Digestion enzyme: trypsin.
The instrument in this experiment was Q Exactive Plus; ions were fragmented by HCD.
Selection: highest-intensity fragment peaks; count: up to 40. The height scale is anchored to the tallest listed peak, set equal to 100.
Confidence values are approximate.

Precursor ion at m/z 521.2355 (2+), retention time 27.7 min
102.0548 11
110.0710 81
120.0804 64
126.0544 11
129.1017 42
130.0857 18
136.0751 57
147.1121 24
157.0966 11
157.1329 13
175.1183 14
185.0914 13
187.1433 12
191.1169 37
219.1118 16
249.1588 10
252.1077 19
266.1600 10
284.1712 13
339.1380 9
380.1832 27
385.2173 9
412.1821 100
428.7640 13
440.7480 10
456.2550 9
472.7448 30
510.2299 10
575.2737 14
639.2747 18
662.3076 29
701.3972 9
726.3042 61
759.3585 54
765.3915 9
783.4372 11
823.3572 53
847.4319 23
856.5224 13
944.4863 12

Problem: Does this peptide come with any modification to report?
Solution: Yes, record oxidation on M6.

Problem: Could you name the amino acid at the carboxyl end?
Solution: R, that is, arginine.

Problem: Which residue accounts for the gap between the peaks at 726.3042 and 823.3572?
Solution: The gap amounts to 97.0530; the matching residue is proline (P) at residue mass 97.0528.

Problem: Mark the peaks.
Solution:
immonium E	102.0548
immonium F	120.0804
y1	175.1183
a2	191.1169
b2	219.1118
y7-64^2+	380.1832
y7^2+	412.1821
y4	510.2299
y5-64	575.2737
y5	639.2747
y6-64	662.3076
y6	726.3042
y7-64	759.3585
y7	823.3572

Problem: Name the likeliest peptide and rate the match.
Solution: FAPSEM(ox)STR, very high, 99%

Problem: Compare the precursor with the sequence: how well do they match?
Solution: m/z (calc) = 521.2371; error = -3.1 ppm.

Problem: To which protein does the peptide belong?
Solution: 2,4-dienoyl-CoA reductase (VC_1993, Q9KQK5), residues 126 to 134.

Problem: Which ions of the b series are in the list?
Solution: b2.

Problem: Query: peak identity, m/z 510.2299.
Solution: What appears at m/z 510.2299 is y4, namely the last 4 residues (MSTR), charge 1+.